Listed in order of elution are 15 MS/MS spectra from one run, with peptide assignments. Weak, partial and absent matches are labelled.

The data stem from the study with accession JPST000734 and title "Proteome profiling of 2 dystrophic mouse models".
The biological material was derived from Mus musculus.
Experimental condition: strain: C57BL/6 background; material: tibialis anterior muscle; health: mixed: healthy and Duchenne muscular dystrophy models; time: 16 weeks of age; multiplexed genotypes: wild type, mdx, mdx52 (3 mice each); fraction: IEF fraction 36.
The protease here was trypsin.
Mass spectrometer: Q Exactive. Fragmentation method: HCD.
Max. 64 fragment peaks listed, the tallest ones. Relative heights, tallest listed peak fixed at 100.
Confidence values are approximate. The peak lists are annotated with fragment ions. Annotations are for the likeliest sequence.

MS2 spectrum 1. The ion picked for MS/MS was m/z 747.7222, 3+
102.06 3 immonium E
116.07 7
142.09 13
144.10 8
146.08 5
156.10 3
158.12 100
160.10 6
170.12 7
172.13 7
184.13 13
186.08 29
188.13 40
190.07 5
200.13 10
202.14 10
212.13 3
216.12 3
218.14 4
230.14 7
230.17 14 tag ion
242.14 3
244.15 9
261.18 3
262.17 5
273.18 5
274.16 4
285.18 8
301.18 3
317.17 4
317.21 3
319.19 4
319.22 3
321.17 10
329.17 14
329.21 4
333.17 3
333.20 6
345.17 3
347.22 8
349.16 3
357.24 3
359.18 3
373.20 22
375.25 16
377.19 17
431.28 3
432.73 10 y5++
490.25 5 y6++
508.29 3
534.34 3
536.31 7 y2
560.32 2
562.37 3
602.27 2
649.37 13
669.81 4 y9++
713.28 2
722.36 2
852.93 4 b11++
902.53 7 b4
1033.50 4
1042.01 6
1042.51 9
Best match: [TMT6plex]-AK[TMT6plex]EDETEDRGDC[Carbamidomethyl]K[TMT6plex] with an M+1 precursor
ID confidence: about even, 50%
Measured neutral mass: 2240.145 Da (M+1 peak)

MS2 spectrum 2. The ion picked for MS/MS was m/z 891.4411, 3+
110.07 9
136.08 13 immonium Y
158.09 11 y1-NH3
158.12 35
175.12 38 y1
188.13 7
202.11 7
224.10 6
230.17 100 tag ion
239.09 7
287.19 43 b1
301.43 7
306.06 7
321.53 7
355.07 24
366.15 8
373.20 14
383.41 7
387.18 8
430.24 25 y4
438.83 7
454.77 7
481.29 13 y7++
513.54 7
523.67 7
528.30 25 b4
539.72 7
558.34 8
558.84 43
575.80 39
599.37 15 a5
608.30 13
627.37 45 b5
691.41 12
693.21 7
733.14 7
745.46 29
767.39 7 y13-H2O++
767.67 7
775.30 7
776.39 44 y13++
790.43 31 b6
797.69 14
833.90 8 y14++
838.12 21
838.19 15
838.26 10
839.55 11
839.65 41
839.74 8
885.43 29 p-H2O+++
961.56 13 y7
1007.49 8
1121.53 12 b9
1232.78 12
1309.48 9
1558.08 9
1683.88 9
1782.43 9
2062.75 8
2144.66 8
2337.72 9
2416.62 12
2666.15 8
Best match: [TMT6plex]-GPGSVYTDDGSETSESSK[TMT6plex]PASR
ID confidence: highly likely, 90%
Modified residues: a TMT 6/10/11-plex tag on the N-terminus and a TMT 6/10/11-plex tag on K18
Molecular formula: C105[13C]8H180N28[15N]2O44
Calculated monoisotopic mass: 2671.2979 Da
Error: +1.3 ppm
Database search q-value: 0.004
Taxon: Mus musculus
Measured neutral mass: 2671.301 Da

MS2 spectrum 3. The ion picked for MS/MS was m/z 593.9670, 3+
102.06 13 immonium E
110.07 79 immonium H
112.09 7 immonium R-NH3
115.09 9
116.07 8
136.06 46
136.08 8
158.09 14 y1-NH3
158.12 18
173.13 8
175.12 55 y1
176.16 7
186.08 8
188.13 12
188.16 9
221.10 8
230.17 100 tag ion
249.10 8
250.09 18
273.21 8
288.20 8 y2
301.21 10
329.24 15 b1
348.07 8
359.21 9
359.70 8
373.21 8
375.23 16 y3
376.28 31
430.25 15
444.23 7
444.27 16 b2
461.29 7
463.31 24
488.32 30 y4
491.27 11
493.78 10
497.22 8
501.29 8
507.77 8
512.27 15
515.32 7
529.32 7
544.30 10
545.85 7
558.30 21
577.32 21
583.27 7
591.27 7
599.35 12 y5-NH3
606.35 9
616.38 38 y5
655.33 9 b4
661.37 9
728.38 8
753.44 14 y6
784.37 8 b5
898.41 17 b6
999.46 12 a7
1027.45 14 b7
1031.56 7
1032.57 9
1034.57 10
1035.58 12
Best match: [TMT6plex]-VDND[Dehydrated]ENEHQLSLR
ID confidence: highly likely, 90%
Modified residues: a TMT 6/10/11-plex tag on the N-terminus and dehydration on D4
Molecular formula: C71[13C]4H119N22[15N]O27
Calculated monoisotopic mass: 1778.8750 Da
Error: +2.3 ppm
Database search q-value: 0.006
Taxon: Mus musculus
Measured neutral mass: 1778.879 Da

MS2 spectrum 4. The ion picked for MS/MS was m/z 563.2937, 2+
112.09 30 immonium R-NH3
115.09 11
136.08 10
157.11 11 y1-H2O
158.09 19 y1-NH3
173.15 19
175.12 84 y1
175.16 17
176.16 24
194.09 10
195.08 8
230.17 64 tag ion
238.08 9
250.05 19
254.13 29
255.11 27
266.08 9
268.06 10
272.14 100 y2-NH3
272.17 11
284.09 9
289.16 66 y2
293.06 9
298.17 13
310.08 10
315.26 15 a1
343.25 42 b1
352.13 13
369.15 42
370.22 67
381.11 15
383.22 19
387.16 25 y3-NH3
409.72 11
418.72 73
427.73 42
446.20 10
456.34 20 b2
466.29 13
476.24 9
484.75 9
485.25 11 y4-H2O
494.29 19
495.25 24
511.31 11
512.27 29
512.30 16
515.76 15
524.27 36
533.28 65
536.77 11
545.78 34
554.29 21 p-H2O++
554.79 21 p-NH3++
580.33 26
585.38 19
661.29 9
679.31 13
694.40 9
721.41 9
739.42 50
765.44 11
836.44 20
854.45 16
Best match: [TMT6plex]-LLEVDNR + a calcium ion in place of two protons (+37.947 Da) (site open)
ID confidence: highly likely, 90%
Measured neutral mass: 1124.573 Da

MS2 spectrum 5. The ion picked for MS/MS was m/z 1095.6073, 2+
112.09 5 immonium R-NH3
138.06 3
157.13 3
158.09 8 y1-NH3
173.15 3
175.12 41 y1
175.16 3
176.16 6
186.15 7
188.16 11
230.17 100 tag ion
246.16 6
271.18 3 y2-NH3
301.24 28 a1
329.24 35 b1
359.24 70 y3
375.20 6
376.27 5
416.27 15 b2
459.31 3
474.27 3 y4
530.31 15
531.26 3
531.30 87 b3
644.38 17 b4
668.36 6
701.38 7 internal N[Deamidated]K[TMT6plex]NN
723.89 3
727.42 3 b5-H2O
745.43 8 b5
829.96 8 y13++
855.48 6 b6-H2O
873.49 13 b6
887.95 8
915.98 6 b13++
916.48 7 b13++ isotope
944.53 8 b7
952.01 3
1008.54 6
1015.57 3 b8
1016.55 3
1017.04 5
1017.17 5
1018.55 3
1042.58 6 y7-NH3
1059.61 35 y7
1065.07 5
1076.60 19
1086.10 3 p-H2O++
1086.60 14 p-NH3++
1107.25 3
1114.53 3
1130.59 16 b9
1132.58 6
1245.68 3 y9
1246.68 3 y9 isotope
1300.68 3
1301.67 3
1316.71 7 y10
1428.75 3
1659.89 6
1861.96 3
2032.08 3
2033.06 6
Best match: [TMT6plex]-VSDLTQAAN[Deamidated]K[TMT6plex]NNDALR with an M+1 precursor
ID confidence: highly likely, 90%
Modified residues: a TMT 6/10/11-plex tag on the N-terminus, deamidation on N9 and a TMT 6/10/11-plex tag on K10
Molecular formula: C86[13C]8H159N25[15N]2O32
Calculated monoisotopic mass: 2188.1854 Da
Taxon: Mus musculus
Measured neutral mass: 2189.200 Da (M+1 peak)

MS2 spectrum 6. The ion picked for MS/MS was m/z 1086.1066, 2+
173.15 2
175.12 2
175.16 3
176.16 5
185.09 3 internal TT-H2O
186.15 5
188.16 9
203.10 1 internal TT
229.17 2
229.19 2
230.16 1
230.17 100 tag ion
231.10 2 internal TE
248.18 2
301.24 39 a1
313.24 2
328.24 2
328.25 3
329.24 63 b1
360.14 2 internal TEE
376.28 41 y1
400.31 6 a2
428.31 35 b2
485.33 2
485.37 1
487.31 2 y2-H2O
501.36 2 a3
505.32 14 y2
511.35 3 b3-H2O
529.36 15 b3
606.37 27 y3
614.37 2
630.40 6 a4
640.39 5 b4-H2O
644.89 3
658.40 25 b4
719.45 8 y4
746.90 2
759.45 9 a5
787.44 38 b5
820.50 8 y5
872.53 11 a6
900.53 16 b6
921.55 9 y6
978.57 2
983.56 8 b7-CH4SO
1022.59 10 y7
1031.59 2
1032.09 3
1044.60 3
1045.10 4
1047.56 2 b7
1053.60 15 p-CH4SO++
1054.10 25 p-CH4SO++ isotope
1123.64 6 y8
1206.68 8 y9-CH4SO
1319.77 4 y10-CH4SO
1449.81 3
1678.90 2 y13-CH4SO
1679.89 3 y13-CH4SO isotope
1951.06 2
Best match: [TMT6plex]-VVTEEIM[Oxidation]TTTTITEK[TMT6plex] with an M+1 precursor
ID confidence: almost certain, 99%
Modified residues: a TMT 6/10/11-plex tag on the N-terminus, oxidation on M7 and a TMT 6/10/11-plex tag on K15
Molecular formula: C88[13C]8H166N18[15N]2O33S
Calculated monoisotopic mass: 2169.1856 Da
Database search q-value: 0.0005
Measured neutral mass: 2170.199 Da (M+1 peak)

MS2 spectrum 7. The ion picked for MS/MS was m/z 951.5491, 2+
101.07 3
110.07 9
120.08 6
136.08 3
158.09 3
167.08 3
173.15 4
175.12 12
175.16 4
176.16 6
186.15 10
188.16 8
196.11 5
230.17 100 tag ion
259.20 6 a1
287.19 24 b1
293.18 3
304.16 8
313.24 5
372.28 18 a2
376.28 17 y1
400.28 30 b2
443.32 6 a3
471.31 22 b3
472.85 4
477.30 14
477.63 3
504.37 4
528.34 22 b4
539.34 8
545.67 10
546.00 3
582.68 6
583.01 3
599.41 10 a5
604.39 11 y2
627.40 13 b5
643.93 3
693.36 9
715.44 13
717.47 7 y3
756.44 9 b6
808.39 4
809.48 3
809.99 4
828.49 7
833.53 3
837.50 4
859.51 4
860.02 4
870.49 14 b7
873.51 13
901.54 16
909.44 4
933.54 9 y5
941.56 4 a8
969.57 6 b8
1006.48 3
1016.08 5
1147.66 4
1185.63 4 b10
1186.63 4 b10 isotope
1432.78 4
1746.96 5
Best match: [TMT6plex]-GLAGVENVSELK[Succinyl]K[TMT6plex]
ID confidence: highly likely, 90%
Modified residues: a TMT 6/10/11-plex tag on the N-terminus, succinylation on K12 and a TMT 6/10/11-plex tag on K13
Molecular formula: C78[13C]8H146N18[15N]2O27
Calculated monoisotopic mass: 1901.0875 Da
Error: -2.0 ppm
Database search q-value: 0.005
Taxon: Mus musculus
Measured neutral mass: 1901.084 Da

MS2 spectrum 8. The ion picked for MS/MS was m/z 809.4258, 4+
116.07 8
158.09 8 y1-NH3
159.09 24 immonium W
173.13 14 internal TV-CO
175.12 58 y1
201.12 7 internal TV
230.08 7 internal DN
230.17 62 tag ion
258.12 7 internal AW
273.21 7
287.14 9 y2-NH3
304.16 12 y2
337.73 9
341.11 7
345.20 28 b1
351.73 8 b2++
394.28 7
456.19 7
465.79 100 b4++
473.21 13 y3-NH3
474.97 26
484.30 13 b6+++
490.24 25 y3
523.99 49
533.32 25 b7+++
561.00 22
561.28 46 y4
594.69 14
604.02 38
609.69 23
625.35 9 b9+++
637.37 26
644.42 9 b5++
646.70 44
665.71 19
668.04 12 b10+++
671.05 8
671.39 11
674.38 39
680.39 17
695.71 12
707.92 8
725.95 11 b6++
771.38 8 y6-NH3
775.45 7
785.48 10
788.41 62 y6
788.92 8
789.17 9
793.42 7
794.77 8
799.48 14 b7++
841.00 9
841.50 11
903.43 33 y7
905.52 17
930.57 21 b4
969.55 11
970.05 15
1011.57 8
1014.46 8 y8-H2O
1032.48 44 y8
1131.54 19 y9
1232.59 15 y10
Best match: [TMT6plex]-DK[TMT6plex]LDK[TMT6plex]YFM[Oxidation]EQTVEDNLAWER with an M+1 precursor
ID confidence: almost certain, 99%
Modified residues: a TMT 6/10/11-plex tag on the N-terminus, a TMT 6/10/11-plex tag on K2, a TMT 6/10/11-plex tag on K5 and oxidation on M8
Molecular formula: C136[13C]12H228N31[15N]3O44S
Calculated monoisotopic mass: 3232.6683 Da
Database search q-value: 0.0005
Taxon: Mus musculus
Measured neutral mass: 3233.674 Da (M+1 peak)

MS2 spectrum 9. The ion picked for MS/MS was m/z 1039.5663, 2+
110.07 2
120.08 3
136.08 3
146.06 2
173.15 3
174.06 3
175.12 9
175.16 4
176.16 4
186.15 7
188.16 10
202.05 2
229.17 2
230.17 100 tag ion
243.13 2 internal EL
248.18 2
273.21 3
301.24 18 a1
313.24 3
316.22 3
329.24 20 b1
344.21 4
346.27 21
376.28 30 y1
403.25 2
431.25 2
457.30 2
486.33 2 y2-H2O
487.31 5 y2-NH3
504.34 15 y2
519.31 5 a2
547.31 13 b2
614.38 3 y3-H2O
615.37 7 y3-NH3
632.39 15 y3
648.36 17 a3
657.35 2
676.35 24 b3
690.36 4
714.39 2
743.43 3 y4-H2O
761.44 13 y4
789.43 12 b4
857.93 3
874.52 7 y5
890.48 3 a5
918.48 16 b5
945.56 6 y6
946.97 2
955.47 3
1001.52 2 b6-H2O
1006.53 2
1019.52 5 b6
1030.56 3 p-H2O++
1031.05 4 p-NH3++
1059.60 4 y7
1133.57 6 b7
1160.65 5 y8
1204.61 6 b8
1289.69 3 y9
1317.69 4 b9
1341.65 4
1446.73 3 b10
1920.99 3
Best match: [TMT6plex]-VW[Dioxidation]ELETNALEQQK[TMT6plex]
ID confidence: highly likely, 90%
Modified residues: a TMT 6/10/11-plex tag on the N-terminus, dioxidation on W2 and a TMT 6/10/11-plex tag on K13
Molecular formula: C86[13C]8H150N20[15N]2O30
Calculated monoisotopic mass: 2077.1097 Da
Error: +4.0 ppm
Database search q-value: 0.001
Taxon: Mus musculus
Measured neutral mass: 2077.118 Da

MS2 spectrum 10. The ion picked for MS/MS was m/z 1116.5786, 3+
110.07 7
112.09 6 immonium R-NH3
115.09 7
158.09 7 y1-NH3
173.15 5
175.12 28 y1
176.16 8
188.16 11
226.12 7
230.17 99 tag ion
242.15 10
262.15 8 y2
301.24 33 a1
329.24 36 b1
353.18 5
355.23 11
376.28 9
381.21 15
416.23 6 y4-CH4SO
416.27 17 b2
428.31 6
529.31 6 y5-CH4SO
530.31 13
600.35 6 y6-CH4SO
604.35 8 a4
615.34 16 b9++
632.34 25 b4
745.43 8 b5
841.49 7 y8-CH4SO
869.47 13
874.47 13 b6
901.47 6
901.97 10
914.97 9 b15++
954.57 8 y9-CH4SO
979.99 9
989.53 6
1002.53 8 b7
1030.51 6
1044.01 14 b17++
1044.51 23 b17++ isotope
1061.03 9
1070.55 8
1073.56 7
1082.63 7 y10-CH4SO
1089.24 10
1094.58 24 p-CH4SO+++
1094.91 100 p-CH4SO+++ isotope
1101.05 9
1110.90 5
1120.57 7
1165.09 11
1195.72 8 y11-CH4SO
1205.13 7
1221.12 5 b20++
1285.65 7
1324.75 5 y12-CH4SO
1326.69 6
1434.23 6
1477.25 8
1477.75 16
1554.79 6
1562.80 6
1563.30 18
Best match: [TMT6plex]-VSSELEQARPQTSGEEELQLQLALAM[Oxidation]SR with an M+2 precursor
ID confidence: more likely than not, 70%
Not ruled out: [TMT6plex]-VSSELEQARPQTSGEEELQLQ[Deamidated]LALAM[Oxidation]SR with an M+1 precursor - less likely, 10%
Deamidation and a 13C precursor both add about 1 Da.
Taxon: Mus musculus
Measured neutral mass: 3346.714 Da (M+2 peak)

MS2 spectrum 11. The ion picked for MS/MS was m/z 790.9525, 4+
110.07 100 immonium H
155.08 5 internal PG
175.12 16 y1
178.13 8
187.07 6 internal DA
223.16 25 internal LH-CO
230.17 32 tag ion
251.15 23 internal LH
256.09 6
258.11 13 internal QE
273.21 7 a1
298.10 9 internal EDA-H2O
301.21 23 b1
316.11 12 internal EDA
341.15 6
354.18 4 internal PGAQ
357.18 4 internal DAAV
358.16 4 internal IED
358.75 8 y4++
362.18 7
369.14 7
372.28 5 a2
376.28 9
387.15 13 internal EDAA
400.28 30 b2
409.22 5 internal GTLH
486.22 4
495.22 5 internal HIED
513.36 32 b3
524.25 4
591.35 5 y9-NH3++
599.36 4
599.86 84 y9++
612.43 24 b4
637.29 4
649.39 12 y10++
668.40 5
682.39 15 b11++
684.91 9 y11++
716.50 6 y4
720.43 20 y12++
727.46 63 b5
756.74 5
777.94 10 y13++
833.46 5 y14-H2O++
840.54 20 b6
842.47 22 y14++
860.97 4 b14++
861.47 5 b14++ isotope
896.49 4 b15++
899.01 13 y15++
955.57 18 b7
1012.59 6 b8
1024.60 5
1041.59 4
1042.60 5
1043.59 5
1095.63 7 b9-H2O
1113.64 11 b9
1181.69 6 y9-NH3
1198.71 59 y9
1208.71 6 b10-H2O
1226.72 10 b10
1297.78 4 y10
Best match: [TMT6plex]-AVLVDLN[Deamidated]GTLHIEDAAVPGAQEALK[TMT6plex]R with an M+1 precursor
ID confidence: highly likely, 90%
Modified residues: a TMT 6/10/11-plex tag on the N-terminus, deamidation on N7 and a TMT 6/10/11-plex tag on K25
Molecular formula: C134[13C]8H237N35[15N]2O43
Calculated monoisotopic mass: 3158.7705 Da
Taxon: Mus musculus
Measured neutral mass: 3159.781 Da (M+1 peak)

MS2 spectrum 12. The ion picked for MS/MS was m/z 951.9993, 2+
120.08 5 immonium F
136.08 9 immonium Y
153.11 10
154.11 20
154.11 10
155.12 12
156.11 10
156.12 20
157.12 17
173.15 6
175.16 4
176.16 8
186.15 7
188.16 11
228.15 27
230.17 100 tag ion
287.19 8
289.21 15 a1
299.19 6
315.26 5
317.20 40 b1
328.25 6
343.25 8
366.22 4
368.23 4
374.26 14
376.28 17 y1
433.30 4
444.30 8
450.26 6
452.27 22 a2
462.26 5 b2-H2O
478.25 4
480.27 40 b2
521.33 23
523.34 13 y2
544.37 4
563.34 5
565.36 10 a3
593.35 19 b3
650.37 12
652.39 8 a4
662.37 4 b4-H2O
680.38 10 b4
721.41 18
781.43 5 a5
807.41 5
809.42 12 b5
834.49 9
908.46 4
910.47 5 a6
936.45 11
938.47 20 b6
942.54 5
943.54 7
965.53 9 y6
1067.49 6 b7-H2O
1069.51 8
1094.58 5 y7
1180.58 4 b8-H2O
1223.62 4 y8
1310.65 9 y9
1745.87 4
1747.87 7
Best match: [TMT6plex]-SYLSEEM[Oxidation]IAE[Dehydrated]FK[TMT6plex]
ID confidence: less likely, 15%
Not ruled out: [TMT6plex]-SYLSEE[Dehydrated]M[Oxidation]IAEFK[TMT6plex] - less likely, 10%
The doubt is over which residue is modified.
Measured neutral mass: 1901.984 Da

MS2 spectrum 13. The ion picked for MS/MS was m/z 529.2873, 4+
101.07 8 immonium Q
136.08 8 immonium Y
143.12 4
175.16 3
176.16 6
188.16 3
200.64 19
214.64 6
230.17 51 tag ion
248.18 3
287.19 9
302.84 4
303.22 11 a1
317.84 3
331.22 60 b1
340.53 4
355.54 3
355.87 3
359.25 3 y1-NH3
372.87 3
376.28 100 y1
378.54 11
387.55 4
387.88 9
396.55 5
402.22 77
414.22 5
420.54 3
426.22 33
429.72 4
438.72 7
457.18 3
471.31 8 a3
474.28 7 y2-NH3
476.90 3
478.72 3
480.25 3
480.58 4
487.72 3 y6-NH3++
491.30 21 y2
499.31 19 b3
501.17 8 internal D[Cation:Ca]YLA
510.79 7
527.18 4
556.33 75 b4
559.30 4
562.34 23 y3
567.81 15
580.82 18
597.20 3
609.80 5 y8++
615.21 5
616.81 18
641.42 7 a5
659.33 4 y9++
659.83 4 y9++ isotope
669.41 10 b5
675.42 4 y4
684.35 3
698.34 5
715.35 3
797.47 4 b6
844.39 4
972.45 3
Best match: [TMT6plex]-TPAGLQVLNDYLADK[TMT6plex] and a calcium ion in place of two protons (+37.947 Da), position not fixed by the fragments
ID confidence: highly likely, 90%
Measured neutral mass: 2113.120 Da

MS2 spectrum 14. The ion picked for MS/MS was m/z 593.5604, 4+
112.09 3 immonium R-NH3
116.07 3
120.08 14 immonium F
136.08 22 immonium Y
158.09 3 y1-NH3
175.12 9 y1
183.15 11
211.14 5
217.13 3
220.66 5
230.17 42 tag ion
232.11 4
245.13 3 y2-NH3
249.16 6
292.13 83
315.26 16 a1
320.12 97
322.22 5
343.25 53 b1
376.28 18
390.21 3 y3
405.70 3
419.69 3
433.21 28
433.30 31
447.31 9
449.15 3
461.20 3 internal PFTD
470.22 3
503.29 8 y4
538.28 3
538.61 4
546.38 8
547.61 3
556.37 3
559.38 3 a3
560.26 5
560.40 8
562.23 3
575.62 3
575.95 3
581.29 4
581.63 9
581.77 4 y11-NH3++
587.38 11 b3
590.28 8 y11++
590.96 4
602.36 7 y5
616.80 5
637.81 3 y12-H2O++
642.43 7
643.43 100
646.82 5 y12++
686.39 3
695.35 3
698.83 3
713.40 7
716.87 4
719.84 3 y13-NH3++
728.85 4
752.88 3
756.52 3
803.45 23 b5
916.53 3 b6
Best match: [TMT6plex]-IPFTDIYIGGAPQEVLQSR with a calcium ion in place of two protons (+37.947 Da); the site is not settled
ID confidence: highly likely, 90%
Taxon: Mus musculus
Measured neutral mass: 2370.212 Da

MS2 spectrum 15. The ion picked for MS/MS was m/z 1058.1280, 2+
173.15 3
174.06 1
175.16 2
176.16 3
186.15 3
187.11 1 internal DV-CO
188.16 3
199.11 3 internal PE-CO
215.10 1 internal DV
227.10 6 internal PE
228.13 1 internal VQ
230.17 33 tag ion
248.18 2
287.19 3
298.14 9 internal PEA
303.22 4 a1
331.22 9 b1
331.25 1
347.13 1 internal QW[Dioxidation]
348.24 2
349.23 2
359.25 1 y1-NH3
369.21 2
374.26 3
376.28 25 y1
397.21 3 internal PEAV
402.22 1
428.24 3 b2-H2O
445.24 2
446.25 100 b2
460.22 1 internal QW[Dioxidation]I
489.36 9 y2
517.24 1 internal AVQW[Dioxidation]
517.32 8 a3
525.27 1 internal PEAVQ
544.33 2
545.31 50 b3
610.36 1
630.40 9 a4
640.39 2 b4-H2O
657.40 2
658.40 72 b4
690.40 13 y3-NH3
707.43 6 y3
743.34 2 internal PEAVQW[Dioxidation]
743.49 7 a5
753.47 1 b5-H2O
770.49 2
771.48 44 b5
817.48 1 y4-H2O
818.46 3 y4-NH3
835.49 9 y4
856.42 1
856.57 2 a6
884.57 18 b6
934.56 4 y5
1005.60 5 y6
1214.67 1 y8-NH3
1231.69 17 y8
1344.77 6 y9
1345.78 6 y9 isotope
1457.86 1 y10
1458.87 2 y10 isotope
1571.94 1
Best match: [TMT6plex]-TDVLILPEAVQW[Dioxidation]IK[TMT6plex]
ID confidence: highly likely, 90%
Modified residues: a TMT 6/10/11-plex tag on the N-terminus, dioxidation on W12 and a TMT 6/10/11-plex tag on K14
Molecular formula: C93[13C]8H165N19[15N]2O27
Calculated monoisotopic mass: 2114.2393 Da
Error: +1.0 ppm
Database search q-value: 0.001
Taxon: Mus musculus
Measured neutral mass: 2114.241 Da